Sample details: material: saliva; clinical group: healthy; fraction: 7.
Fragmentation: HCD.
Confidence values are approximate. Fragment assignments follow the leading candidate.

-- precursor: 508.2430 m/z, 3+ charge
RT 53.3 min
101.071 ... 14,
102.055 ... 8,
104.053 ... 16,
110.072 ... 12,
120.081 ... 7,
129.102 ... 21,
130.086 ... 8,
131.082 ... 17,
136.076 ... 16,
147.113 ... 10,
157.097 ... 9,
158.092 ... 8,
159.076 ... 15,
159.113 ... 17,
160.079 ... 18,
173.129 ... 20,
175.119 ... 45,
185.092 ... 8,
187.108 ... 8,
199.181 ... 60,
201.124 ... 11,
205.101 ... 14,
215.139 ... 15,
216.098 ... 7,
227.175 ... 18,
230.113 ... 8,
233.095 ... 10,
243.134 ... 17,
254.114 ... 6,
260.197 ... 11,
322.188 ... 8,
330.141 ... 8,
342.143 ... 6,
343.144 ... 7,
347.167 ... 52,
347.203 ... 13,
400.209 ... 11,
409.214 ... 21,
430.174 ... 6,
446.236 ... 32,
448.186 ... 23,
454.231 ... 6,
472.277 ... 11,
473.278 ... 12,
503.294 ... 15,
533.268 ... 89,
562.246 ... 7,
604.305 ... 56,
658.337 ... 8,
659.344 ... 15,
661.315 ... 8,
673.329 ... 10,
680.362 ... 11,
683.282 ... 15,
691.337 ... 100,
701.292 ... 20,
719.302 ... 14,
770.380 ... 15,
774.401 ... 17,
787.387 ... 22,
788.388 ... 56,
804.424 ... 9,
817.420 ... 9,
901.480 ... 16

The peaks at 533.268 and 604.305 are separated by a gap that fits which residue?
The two peaks differ by 71.037; this matches alanine (A), residue mass 71.037.

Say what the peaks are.
imm Q 101.07, imm M 104.05, internal VG-CO 129.10, internal SA-CO 131.08, internal VG 157.10, y1-NH3 158.09, internal SA 159.08, internal SV-CO 159.11, internal SL-CO 173.13, y1 175.12, internal SP 185.09, internal SV 187.11, internal SL 201.12, a2 205.10, internal QS 216.10, internal TQ 230.11, b2 233.10, y3-NH3 330.14, b3-H2O 343.14, y3 347.17, b4-H2O 430.17, y4 446.24, b4 448.19, y5 533.27, y6 604.31, y7-H2O 673.33, y7 691.34, b7-H2O 701.29, b7 719.30, y8 804.42

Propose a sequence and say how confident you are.
MTQSPSSLSASVGDR
Match probability: 99%
Not ruled out: none

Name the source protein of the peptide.
Immunoglobulin kappa variable 1D-16 (IGKV1D-16, P01601), residues 26 to 40 (shared; other genes: 8).